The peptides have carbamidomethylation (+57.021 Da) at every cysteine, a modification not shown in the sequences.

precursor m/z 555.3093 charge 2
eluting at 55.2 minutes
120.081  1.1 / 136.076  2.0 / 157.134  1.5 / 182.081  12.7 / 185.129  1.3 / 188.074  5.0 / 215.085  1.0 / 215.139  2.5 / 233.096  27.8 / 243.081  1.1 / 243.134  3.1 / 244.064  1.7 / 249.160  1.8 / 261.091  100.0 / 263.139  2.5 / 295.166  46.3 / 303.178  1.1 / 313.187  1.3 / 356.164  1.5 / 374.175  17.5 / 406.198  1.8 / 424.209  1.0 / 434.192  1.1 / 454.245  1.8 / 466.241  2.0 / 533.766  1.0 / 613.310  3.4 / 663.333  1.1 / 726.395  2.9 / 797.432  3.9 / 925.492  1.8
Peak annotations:
m/z 303.178: y3
m/z 466.241: y4
m/z 613.310: y5
m/z 726.395: y6
m/z 797.432: y7
m/z 925.492: y8
m/z 185.129: b2
m/z 313.187: b3
m/z 157.134: a2
m/z 120.081: immonium F
m/z 136.076: immonium Y
Assignment: LAQALFYGAR, probability 90%
Modified residues: none
Elemental formula: C52H80N14O13
Calculated mass: 1108.6029 Da
Intensity explained: 9%
Bonds covered: 6 of 9
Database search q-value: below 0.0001
Residues whose order the peaks leave open: L1-A2, G8-R10

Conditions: Sample species: Moorella thermoacetica ATCC 39073. Sample conditions: strain: ATCC 39073. Protease used: trypsin. Which instrument and fragmentation? Orbitrap Fusion Lumos and HCD.